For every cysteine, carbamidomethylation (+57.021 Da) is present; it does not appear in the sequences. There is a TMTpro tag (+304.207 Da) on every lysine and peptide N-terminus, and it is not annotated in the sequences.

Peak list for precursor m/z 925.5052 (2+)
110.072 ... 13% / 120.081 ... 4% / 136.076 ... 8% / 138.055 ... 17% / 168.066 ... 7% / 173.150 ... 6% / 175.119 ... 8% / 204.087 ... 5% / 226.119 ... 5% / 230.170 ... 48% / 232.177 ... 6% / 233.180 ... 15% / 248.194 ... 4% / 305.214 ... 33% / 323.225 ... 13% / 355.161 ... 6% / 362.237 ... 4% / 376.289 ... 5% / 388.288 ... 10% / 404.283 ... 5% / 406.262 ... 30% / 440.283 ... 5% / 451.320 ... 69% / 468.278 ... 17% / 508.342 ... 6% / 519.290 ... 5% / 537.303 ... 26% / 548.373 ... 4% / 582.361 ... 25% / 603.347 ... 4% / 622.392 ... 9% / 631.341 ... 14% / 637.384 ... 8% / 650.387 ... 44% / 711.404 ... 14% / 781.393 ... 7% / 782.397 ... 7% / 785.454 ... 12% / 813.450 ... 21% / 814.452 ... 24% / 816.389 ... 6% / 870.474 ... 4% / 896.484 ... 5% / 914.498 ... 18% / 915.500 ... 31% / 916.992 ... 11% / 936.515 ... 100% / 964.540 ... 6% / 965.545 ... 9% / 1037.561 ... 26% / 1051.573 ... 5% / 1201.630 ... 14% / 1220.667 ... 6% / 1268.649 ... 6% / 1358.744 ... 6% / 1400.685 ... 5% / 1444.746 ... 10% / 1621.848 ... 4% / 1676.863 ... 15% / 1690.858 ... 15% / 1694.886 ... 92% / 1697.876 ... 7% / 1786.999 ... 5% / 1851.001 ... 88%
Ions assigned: y1+ +K at 451.320, y2+ +M at 582.361, y3+ +E at 711.404, y5+ +PQ at 936.515, y6+ +T at 1037.561, y6++ at 519.290, y9+ +MLY at 1444.746, b1+ +T at 406.262, b2+ +M at 537.303, b3+ +L at 650.387, b4+ +Y at 813.450, b5+ +T at 914.498, b8+ +PQE at 1268.649, b5-H2O+ at 896.484, a3+ at 622.392, a4+ at 785.454, precursor-NH3++ at 916.992, int PQE at 355.161, imm Y at 136.076, cleaved tag at 305.214
Peptide matches:
* TMLYTPQEMK, 99%
Chemical formula: C70[13C]14H138N14[15N]4O23S2
Monoisotopic mass: 1848.9975 Da
Protein: RuvB-like helicase (RUVBL1, A0A9F2N9D4)
Residues: 363-372
Observed mass: 1848.996 Da

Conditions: Source organism: Python bivittatus. Digest: trypsin. Tandem mass spectra were obtained on Q Exactive HF-X. Fragment m/z values are singly charged equivalents where a charge could be assigned, and as recorded otherwise.